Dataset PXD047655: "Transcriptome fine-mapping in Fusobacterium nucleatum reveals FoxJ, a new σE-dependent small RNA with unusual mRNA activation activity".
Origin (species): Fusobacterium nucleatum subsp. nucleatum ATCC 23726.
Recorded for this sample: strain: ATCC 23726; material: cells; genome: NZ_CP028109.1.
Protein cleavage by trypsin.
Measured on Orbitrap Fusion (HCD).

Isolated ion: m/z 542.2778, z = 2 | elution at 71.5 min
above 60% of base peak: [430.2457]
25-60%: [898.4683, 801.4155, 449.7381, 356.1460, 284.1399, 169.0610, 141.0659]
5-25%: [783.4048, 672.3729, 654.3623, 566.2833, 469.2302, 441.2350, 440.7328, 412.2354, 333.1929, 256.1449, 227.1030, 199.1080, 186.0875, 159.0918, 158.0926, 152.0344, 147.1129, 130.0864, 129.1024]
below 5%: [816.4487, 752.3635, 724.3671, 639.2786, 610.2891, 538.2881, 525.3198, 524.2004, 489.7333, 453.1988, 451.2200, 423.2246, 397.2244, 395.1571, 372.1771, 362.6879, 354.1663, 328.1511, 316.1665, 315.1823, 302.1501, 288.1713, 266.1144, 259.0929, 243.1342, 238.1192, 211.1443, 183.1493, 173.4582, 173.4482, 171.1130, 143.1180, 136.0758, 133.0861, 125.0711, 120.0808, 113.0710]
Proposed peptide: ANPEELPWK
Est. probability: 0.99
Modified residues: none | Calculated mass: 1082.5397 Da | Precursor error: +1.3 ppm | Backbone bonds with an ion: 6 of 8 | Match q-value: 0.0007 | Protein match: Glyceraldehyde-3-phosphate dehydrogenase (gap, D5RAR0) | Species: Fusobacterium nucleatum | Observed mass: 1082.541 Da | Residues whose order the peaks leave open: A1-N2, E5-L6
Explained peaks: 129.10 = y1-H2O; 130.09 = y1-NH3; 147.11 = y1; 158.09 = a2; 159.09 = immonium W; 169.06 = b2-NH3; 183.15 = internal LP-CO; 186.09 = b2; 199.11 = internal PE-CO; 211.14 = internal LP; 227.10 = internal PE; 243.13 = internal EL; 256.14 = internal PW-CO; 259.09 = internal EE; 266.11 = b3-NH3; 284.14 = internal PW; 315.18 = y2-H2O; 316.17 = y2-NH3; 333.19 = y2; 354.17 = internal EEL-H2O; 356.15 = internal PEE; 372.18 = internal EEL; 395.16 = b4-NH3; 397.22 = internal LPW; 412.24 = y3-H2O; 430.25 = y3; 440.73 = y7-H2O²⁺; 449.74 = y7²⁺; 469.23 = internal PEEL; 524.20 = b5-NH3; 525.32 = y4-H2O; 566.28 = internal PEELP; 654.36 = y5-H2O; 672.37 = y5; 752.36 = internal PEELPW; 783.40 = y6-H2O; 801.42 = y6; 898.47 = y7